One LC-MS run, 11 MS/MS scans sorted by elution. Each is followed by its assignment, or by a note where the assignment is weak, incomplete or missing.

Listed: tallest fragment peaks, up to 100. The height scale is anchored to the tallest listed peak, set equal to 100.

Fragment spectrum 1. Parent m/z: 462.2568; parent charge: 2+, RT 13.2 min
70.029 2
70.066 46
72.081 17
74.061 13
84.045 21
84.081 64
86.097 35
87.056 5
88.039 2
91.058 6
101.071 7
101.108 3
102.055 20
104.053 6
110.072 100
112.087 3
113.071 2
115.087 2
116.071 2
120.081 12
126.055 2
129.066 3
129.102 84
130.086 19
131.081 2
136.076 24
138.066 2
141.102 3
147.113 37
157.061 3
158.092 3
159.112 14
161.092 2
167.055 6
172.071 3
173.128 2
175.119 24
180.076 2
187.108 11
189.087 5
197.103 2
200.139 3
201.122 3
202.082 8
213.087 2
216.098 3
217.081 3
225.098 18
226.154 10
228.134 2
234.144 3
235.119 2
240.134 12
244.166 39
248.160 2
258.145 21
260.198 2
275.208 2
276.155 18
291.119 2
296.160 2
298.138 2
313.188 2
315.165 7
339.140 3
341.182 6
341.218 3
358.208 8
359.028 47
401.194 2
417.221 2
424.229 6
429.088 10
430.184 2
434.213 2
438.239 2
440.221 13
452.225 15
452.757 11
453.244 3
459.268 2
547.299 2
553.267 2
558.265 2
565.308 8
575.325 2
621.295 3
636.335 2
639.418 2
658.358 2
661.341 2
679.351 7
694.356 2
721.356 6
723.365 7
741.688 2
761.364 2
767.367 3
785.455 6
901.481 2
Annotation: 70.066 P immonium; 84.081 K-NH3 immonium; 86.097 L/I immonium; 87.056 N immonium; 101.108 K immonium; 110.072 H immonium; 129.102 y1-H2O; 130.086 y1-NH3; 147.113 y1; 197.103 a2; 225.098 b2; 226.154 y2-H2O; 244.166 y2; 315.165 internal SNL; 339.140 b3; 341.182 y3-NH3; 341.218 internal NLI; 358.208 y3; 424.229 a4; 434.213 b4-H2O; 452.225 b4; 452.757 p-H2O++; 453.244 p-NH3++; 547.299 b5-H2O; 565.308 b5; 661.341 b6-H2O; 679.351 b6; 785.455 y7
Ranking:
1) HSNLINPK isolated at M+1	strong
Calculated monoisotopic mass: 921.5032 Da; Share of listed intensity explained: 56%; Cleavages seen: 7 of 7

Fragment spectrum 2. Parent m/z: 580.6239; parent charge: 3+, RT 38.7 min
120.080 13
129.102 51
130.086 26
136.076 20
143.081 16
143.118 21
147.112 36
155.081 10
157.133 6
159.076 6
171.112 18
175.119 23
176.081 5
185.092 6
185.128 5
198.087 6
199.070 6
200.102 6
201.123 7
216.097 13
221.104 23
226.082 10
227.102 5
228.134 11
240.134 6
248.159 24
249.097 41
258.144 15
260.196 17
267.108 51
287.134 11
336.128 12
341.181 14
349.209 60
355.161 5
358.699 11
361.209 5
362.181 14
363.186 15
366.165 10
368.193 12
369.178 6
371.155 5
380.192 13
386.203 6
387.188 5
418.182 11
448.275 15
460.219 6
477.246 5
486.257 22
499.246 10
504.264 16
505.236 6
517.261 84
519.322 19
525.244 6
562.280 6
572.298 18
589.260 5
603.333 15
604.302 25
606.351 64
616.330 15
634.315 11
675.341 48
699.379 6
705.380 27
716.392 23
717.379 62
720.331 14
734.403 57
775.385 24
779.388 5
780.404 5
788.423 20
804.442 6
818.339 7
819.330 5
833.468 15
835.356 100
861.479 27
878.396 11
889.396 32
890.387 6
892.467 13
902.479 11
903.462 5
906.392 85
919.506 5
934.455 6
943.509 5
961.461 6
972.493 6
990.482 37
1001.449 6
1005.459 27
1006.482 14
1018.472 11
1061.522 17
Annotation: 129.102 y1-H2O; 130.086 y1-NH3; 136.076 Y immonium; 147.112 y1; 240.134 internal SAV-H2O; 248.159 y2; 258.144 internal SAV; 287.134 internal QSA; 349.209 y3; 358.699 y7-H2O++; 386.203 internal AVQS; 418.182 b7++; 448.275 y4; 460.219 b4-NH3; 477.246 b4; 589.260 b5-NH3; 606.351 y6; 716.392 y7-H2O; 717.379 y7-NH3; 720.331 b6; 734.403 y7; 818.339 b7-NH3; 833.468 y8; 835.356 b7; 878.396 a8; 906.392 b8; 1005.459 b9
Ranking:
1) KGYQENDAVQSAVTTK isolated at M+1	very strong
Calculated monoisotopic mass: 1737.8533 Da; Share of listed intensity explained: 43%; Cleavages seen: 10 of 15

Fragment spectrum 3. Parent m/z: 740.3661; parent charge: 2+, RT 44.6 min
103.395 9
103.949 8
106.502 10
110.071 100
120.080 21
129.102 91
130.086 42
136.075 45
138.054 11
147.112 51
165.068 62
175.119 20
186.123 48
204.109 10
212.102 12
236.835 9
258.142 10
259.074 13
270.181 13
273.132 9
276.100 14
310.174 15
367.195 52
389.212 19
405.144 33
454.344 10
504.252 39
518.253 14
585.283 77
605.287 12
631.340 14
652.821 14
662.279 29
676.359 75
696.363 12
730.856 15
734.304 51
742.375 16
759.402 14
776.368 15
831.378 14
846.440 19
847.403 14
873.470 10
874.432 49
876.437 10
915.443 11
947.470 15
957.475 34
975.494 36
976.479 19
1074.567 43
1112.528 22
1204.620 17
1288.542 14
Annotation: 129.102 y1-H2O; 130.086 y1-NH3; 147.112 y1; 212.102 b2-CH4SO; 258.142 y2-NH3; 259.074 b2-NH3; 276.100 b2; 389.212 y3; 405.144 b3; 518.253 y4; 631.340 y5; 730.856 p-H2O++; 742.375 y6-NH3; 759.402 y6; 1074.567 y9
Ranking:
1) M[Oxidation]QETTLQLENQK isolated at M+1	very strong
Calculated monoisotopic mass: 1477.7083 Da; Share of listed intensity explained: 27%; Cleavages seen: 7 of 11

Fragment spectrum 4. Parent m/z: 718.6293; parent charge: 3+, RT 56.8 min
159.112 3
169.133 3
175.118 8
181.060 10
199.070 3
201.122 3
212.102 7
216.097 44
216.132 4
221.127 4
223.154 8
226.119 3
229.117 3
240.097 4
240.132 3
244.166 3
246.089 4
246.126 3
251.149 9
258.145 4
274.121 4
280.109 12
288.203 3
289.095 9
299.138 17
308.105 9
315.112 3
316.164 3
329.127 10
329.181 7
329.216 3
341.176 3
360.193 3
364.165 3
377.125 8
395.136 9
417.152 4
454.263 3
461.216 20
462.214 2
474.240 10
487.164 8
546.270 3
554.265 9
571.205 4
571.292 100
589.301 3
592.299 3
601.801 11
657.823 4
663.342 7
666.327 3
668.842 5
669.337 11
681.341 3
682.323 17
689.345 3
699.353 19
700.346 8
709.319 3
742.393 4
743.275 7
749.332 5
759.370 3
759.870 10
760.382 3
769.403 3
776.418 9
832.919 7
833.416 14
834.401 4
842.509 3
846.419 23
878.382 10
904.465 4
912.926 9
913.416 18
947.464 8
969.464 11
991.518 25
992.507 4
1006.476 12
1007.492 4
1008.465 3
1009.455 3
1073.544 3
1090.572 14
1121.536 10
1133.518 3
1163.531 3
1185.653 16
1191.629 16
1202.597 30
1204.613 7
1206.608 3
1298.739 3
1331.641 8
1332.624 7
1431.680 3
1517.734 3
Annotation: 175.118 y1; 299.138 a2; 360.193 y3; 417.152 internal C[Carbamidomethyl]QQ; 474.240 y4; 487.164 b3; 554.265 y5-NH3; 571.292 y5; 682.323 y6-NH3; 699.353 y6; 743.275 b5; 846.419 y7; 947.464 y8; 1163.531 y10
Ranking:
1) YYC[Carbamidomethyl]QQC[Carbamidomethyl]SDTTFQPNANR isolated at M+1	strong
Calculated monoisotopic mass: 2151.8738 Da; Share of listed intensity explained: 28%; Cleavages seen: 10 of 16

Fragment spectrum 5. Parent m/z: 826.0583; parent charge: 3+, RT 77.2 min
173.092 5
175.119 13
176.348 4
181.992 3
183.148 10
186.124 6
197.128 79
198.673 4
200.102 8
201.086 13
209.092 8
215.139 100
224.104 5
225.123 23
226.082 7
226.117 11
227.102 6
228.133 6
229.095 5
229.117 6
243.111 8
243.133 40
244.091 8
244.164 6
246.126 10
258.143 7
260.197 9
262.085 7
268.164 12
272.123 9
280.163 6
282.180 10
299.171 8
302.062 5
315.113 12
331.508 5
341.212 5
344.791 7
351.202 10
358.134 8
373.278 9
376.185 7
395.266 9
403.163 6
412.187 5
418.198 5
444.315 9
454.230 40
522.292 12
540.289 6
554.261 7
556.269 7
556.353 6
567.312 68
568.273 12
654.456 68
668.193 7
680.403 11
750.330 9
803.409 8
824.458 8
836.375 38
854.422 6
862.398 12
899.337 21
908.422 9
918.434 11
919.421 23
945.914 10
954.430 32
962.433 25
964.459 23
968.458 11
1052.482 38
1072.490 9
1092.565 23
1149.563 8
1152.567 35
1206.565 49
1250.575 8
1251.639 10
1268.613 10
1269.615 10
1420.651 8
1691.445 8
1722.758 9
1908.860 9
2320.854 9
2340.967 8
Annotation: 215.139 a2; 225.123 b2-H2O; 243.133 b2; 268.164 internal PVA; 358.134 internal NNE; 568.273 internal PLNNE; 836.375 y7; 945.914 y17-NH3++; 954.430 y17++; 964.459 y8; 1052.482 y19++; 1092.565 y9; 1722.758 y15
Ranking:
1) ELEPVANGDDDDIKKPLNNEYS isolated at M+1	strong
Calculated monoisotopic mass: 2474.1449 Da; Share of listed intensity explained: 28%; Cleavages seen: 7 of 21

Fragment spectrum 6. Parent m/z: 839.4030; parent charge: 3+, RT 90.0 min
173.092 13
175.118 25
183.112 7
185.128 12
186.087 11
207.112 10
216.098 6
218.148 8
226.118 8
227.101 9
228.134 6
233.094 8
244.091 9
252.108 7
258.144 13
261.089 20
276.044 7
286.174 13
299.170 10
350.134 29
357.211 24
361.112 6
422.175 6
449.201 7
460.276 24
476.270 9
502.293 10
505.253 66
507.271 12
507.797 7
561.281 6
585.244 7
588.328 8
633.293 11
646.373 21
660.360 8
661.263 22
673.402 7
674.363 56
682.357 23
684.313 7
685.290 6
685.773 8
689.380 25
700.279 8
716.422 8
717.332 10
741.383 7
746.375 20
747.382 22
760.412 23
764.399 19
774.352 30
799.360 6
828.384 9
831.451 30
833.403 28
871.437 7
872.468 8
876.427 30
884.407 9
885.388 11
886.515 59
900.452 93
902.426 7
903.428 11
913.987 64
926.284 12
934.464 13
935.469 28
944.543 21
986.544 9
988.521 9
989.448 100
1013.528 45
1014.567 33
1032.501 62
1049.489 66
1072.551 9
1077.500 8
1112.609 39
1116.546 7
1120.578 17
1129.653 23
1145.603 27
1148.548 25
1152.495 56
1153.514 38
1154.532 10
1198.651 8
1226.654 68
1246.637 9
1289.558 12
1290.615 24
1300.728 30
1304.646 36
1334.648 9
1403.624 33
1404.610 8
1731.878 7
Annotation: 175.118 y1; 505.253 y4; 507.271 b9++; 561.281 b5; 674.363 b6; 682.357 b12++; 717.332 y6; 774.352 y7; 833.403 p-NH3+++; 871.437 b15++; 872.468 a8; 884.407 y8-H2O; 885.388 y8-NH3; 900.452 b8; 902.426 y8; 903.428 y8 isotope; 989.448 y9; 1013.528 b9; 1112.609 b10; 1152.495 y10; 1198.651 a11; 1226.654 b11; 1289.558 y11; 1403.624 y12
Ranking:
1) RVMSSLPELVNHYSQGPDGLC[Carbamidomethyl]R isolated at M+1	strong
Calculated monoisotopic mass: 2514.2108 Da; Share of listed intensity explained: 38%; Cleavages seen: 13 of 21

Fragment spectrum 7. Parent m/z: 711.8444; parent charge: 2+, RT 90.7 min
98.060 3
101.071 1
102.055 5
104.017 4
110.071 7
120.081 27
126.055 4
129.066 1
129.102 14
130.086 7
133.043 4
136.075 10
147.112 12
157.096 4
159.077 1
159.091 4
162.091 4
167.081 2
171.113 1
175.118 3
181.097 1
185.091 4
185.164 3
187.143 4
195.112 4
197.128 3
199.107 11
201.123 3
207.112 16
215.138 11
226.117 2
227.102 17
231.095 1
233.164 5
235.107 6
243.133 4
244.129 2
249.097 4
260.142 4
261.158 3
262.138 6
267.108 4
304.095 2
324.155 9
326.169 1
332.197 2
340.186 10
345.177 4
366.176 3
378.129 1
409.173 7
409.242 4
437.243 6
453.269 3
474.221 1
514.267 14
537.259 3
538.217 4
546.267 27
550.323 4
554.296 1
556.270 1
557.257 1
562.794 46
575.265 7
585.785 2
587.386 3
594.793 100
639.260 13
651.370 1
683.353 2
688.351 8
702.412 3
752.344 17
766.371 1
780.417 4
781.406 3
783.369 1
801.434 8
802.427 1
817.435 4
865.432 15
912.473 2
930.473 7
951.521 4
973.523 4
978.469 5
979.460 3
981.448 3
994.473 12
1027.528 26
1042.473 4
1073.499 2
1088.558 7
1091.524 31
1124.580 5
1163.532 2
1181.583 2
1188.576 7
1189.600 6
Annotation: none
Ranking: no reliable match

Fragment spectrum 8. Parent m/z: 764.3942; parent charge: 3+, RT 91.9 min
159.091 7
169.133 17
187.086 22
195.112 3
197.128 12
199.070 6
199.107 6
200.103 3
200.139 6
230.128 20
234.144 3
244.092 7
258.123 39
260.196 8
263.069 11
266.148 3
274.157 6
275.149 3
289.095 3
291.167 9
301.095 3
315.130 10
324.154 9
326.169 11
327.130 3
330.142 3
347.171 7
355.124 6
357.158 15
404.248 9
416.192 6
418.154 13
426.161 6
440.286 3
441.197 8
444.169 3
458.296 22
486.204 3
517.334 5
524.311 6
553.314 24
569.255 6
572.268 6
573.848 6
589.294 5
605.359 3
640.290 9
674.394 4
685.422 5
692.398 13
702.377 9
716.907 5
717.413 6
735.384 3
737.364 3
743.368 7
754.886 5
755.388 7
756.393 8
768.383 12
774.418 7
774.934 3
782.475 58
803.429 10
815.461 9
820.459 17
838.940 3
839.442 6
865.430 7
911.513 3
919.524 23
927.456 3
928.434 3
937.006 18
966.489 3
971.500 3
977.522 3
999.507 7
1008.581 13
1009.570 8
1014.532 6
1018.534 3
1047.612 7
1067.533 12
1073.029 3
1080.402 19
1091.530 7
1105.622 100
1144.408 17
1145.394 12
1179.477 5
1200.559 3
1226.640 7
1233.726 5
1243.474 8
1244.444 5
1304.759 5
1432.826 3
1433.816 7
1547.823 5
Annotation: 159.091 W immonium; 200.103 internal GAA; 230.128 a2; 234.144 y2; 244.092 internal N[Deamidated]GA; 258.123 b2; 266.148 internal PPA; 291.167 y3; 315.130 internal N[Deamidated]GAA; 324.154 internal PPE; 326.169 internal PVE; 357.158 internal C[Carbamidomethyl]PV; 404.248 y4; 418.154 b3; 441.197 internal PVEN[Deamidated]; 444.169 internal WC[Carbamidomethyl]P; 517.334 y5; 553.314 y11++; 569.255 internal PVEN[Deamidated]GA; 589.294 internal PPEPPA; 685.422 y7; 716.907 y15++; 717.413 y15++ isotope; 774.418 y16++; 782.475 y8; 838.940 y17++; 839.442 y17++ isotope; 911.513 y9; 937.006 y19++; 1008.581 y10; 1105.622 y11; 1233.726 y12; 1304.759 y13; 1432.826 y15; 1547.823 y16
Ranking:
1) AWC[Carbamidomethyl]PVEN[Deamidated]GAAKPPEPPALLGSK isolated at M+1	strong
Calculated monoisotopic mass: 2289.1464 Da; Share of listed intensity explained: 48%; Cleavages seen: 16 of 21

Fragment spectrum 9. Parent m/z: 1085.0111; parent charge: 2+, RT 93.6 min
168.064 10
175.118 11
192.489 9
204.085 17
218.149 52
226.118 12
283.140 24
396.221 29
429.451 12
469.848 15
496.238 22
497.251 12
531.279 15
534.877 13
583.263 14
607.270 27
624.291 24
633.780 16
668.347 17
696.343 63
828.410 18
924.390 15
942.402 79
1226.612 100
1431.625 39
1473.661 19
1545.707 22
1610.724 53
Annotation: 218.149 y2; 226.118 internal PQ; 283.140 b3; 396.221 b4; 496.238 y4; 583.263 b11-H2O++; 607.270 y5-NH3; 624.291 y5; 633.780 b12-H2O++; 668.347 a6; 696.343 b6; 924.390 b8-H2O; 942.402 b8; 1226.612 y11; 1431.625 b13
Ranking:
1) GPQLYHMDPSGTFIQYDAK isolated at M+1	strong
Calculated monoisotopic mass: 2167.0044 Da; Share of listed intensity explained: 70%; Cleavages seen: 8 of 18

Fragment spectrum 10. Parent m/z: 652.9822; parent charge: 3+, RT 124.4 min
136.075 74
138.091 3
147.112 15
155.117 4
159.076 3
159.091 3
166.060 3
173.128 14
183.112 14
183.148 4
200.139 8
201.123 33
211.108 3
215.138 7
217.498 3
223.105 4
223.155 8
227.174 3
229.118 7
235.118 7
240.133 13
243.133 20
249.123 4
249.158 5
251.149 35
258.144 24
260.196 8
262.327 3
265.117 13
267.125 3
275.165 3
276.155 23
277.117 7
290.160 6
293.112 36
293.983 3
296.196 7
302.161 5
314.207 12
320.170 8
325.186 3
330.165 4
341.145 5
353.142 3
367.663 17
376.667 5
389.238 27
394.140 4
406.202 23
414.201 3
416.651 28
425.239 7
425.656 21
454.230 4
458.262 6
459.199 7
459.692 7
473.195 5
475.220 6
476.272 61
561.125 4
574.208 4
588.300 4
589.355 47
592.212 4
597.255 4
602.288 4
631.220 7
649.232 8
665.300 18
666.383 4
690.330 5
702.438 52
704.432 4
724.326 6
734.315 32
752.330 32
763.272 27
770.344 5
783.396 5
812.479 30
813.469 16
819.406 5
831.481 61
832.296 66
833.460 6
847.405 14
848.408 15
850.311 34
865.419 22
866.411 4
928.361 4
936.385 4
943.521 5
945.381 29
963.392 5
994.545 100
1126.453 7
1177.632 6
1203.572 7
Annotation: 136.075 Y immonium; 147.112 y1; 173.128 internal SL-CO; 183.112 internal SL-H2O; 201.123 internal SL; 215.138 internal EL-CO; 223.155 a2; 227.174 internal LL; 243.133 internal EL; 251.149 b2; 258.144 y2-H2O; 265.117 internal YE-CO; 276.155 y2; 293.112 internal YE; 296.196 internal LLS-H2O; 314.207 internal LLS; 320.170 b3-H3PO4; 330.165 internal SLE; 376.667 b8-H3PO4++; 389.238 y3; 416.651 b8-H2O++; 425.656 b8++; 458.262 y4-H2O; 473.195 b9-H2O++; 476.272 y4; 589.355 y5; 592.212 b5; 631.220 b6-H2O; 649.232 b6; 665.300 b7-H3PO4; 702.438 y6; 752.330 b8-H3PO4; 763.272 b7; 813.469 y7-H2O; 831.481 y7; 832.296 b8-H2O; 850.311 b8; 865.419 b9-H3PO4; 945.381 b9-H2O; 963.392 b9; 994.545 y8; 1126.453 b10; 1177.632 y10-NH3
Ranking:
1) HLS[Phospho]SSGNSLYELLSLEK	moderate
2) HLSS[Phospho]SGNSLYELLSLEK	very weak
3) HLSSS[Phospho]GNSLYELLSLEK	very weak

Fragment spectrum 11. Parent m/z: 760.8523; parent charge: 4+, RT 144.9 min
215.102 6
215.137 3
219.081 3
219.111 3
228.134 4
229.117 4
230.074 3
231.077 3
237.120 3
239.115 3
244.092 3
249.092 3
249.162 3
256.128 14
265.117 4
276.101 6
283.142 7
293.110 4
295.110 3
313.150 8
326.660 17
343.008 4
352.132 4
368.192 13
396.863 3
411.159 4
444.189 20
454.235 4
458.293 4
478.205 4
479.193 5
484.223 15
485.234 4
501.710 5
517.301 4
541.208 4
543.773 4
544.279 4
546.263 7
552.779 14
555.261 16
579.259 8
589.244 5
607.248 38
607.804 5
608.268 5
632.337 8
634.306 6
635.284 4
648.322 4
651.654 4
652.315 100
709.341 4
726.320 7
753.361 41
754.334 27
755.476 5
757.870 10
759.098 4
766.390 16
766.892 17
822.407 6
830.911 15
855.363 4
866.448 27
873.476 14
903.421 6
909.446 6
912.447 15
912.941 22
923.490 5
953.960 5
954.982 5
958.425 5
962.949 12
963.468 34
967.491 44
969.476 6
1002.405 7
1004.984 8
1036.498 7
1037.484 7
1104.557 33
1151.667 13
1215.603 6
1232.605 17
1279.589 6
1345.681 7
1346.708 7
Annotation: 215.102 b2; 215.137 internal TL; 231.077 internal M[Oxidation]T-H2O; 237.120 internal TY-CO; 239.115 internal HT; 249.092 internal M[Oxidation]T; 256.128 internal PAS; 265.117 internal TY; 276.101 internal SGM; 293.110 internal YE; 295.110 internal MY; 313.150 internal PASG; 326.660 y6++; 352.132 internal GMY; 444.189 internal PASGM; 478.205 internal PAGHD; 479.193 internal YEW; 484.223 y4; 543.773 y10-H2O++; 544.279 y10-H2O++ isotope; 552.779 y10++; 555.261 y5; 607.248 internal PASGMY; 607.804 y11-H2O++; 634.306 y6-H2O; 635.284 y6-NH3; 652.315 y6; 753.361 y7; 757.870 y13-NH3++; 766.390 y13++; 766.892 y13++ isotope; 830.911 y14++; 866.448 y8; 912.447 y15++; 912.941 y15++ isotope; 953.960 y16-H2O++; 967.491 y9; 1104.557 y10; 1232.605 y11; 1345.681 y12
Ranking:
1) DVPASGMYFM[Oxidation]TYEWLQHTLTPAGHDR isolated at M+1	moderate
2) DVPASGM[Oxidation]YFMTYEWLQHTLTPAGHDR isolated at M+1	very weak

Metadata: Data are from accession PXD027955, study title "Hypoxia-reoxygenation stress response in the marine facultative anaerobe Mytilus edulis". The specimen is from Mytilus edulis. Conditions of this sample: material: digestive gland mitochondria; extract: phosphoprotein enrichment; treatment: hypoxia-reoxygenation (10 min anoxia, 15 min reoxygenation). Protein cleavage by trypsin. Instrument: Q Exactive.